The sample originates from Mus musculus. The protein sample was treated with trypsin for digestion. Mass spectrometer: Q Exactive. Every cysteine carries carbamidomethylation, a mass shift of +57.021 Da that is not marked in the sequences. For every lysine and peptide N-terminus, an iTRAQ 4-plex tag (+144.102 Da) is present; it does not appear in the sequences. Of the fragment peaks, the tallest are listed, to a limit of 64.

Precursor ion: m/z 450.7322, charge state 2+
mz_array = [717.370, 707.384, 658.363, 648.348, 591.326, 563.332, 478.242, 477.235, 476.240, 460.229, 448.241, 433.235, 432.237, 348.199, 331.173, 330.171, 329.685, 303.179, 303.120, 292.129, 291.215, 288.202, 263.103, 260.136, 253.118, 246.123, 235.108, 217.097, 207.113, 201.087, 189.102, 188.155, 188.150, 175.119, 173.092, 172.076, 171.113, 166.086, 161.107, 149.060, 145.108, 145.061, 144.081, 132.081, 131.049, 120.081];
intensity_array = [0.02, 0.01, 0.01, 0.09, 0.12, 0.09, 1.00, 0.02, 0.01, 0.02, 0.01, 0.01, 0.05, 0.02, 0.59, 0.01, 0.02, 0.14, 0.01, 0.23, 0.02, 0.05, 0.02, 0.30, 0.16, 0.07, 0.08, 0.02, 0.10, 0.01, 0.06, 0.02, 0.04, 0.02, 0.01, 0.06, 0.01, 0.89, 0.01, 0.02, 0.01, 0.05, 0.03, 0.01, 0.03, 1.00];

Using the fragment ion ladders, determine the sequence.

From precursor m/z 450.7322 and charge 2+, the neutral mass comes to 899.450 Da.

b ladder (N-terminus first), start = proton (1.007):
b1 260.136: +259.129 = D with the terminal +144.10
b2 331.173: +71.037 = A
b3 478.242: +147.069 = F
b4 591.326: +113.084 = L/I
b5 648.348: +57.022 = G
Subtracting water and the last b ion from MH+: 234.10 = possibly A + Y, or F + S, or H + P (order not shown)

Reading, N- to C-terminus: DAFLG<gap 234.10> (unresolved stretches are given as masses). Mass does not tell L from I, so L stands for either.

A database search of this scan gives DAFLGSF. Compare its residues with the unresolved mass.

The gap of 234.10 is SF, calculated 234.100.
Calculated mass 899.451 Da; observed 899.450 Da.

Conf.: 98%
Peaks accounted for: imm(F) at 120.081, GS internal at 145.061, cleaved tag at 145.108, y1 at 166.086, LG internal at 171.113, y2-H2O at 235.108, y2 at 253.118, b1 at 260.136, y3-H2O at 292.129, a2 at 303.179, b2 at 331.173, b3-H2O at 460.229, b3 at 478.242, a4 at 563.332, b4 at 591.326, b5 at 648.348, b6-H2O at 717.370